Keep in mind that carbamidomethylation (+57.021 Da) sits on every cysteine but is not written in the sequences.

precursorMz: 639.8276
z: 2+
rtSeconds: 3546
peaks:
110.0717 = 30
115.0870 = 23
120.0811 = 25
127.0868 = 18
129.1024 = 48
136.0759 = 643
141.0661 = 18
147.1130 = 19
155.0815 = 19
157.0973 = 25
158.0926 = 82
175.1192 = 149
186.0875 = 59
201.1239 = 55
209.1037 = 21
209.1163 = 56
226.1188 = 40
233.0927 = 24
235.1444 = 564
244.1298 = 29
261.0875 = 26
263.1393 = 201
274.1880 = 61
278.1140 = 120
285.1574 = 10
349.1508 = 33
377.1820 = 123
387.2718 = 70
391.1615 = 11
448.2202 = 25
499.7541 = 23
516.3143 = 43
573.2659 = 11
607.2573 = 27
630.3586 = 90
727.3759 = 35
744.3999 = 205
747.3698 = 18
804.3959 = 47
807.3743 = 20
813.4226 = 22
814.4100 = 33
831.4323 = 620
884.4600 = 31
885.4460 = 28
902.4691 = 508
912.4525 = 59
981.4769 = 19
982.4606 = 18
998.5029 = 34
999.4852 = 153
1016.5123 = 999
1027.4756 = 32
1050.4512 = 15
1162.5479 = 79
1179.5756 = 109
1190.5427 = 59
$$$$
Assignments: y(1) 175.1192, y(2) 274.1880, y(3) 387.2718, y(4) 516.3143, y(5) 630.3586, y(6) 744.3999, y(7) 831.4323, y(8) 902.4691, y(9) 1016.5123, y(10) 1179.5756, b(2) 263.1393, b(3) 377.1820, b(4) 448.2202, y(1)-NH3 158.0926, y(6)-NH3 727.3759, y(7)-H2O 813.4226, y(7)-NH3 814.4100, y(8)-H2O 884.4600, y(8)-NH3 885.4460, y(9)-H2O 998.5029, y(9)-NH3 999.4852, y(9)-H2O²⁺ 499.7541, y(10)-NH3 1162.5479, a(2) 235.1444, int(NA) 186.0875, int(YN) 278.1140, int(YNA) 349.1508, Imm-Y 136.0759
Interpretation: VYNASNNELVR (99%)
Formula: C54H87N17O19
Backbone bonds with an ion: 10 of 10
From protein: Small ribosomal subunit protein eS8 (RPS8, P62241)
Location: 82-92
Neutral mass: 1277.641 Da

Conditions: The sample was sourced from Homo sapiens. Sample conditions: material: stimulated saliva; extract: LysC and trypsin digest; method: nano-LC C18 reversed phase, Q Exactive HF, top12 DDA HCD. MS/MS fragmentation: HCD.